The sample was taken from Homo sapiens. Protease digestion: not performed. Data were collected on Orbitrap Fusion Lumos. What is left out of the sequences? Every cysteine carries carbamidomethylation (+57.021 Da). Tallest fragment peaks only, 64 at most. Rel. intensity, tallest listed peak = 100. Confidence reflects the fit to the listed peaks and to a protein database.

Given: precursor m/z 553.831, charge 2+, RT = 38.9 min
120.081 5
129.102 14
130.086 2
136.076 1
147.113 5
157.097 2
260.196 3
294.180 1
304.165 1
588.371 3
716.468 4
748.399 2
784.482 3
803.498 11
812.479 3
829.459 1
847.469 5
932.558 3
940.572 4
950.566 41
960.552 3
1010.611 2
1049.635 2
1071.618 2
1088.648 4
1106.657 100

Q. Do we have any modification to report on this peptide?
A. No reportable modification.

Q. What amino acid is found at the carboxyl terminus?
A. It is lysine (K).

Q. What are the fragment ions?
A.
- 120.08: imm(F)
- 129.10: a2
- 130.09: y1-NH3
- 147.11: y1
- 157.10: b2
- 260.20: y2
- 304.17: b3
- 588.37: y5
- 716.47: y6
- 748.40: b7
- 803.50: y7
- 829.46: b8-H2O
- 847.47: b8
- 932.56: y8-H2O
- 950.57: y8
- 960.55: b9
- 1049.64: y9
- 1106.66: p

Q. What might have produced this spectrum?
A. GVFSKQTVLK, very high

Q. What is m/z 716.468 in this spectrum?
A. Peak at m/z 716.468, assigned y6: the last 6 residues (KQTVLK), charge 1+.

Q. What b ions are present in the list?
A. b2, b3, b7, b8 and b9.